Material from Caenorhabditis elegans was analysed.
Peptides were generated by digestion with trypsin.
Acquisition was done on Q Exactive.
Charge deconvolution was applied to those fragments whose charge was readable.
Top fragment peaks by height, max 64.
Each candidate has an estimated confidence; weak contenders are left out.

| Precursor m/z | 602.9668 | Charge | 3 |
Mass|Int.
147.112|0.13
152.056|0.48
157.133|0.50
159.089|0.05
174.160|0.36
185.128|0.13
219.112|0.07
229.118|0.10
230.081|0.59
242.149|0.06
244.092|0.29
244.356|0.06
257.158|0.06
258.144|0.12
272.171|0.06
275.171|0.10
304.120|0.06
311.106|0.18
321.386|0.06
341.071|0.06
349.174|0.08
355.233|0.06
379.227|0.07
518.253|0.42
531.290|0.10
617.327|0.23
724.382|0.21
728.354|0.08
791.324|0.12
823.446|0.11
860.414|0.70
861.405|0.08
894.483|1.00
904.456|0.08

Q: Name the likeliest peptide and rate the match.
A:
1. ALGLSNDYIDQVNEQK - firm

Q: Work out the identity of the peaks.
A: 147.112 -> y1, 157.133 -> a2, 185.128 -> b2, 242.149 -> b3, 257.158 -> y2-18, 258.144 -> y2-17, 275.171 -> y2, 355.233 -> b4, 518.253 -> y4, 617.327 -> y5, 728.354 -> y6-17, 860.414 -> y7

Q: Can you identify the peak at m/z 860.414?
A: The signal at m/z 860.414 is annotated y7: the last 7 residues (DQVNEQK), charge 1+.

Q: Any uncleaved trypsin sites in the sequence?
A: Count: 0.

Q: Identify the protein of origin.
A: Uncharacterized protein ZK643.5 (ZK643.5, P30651), residues 344 to 359.

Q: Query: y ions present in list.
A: y1, y2, y4, y5 and y7.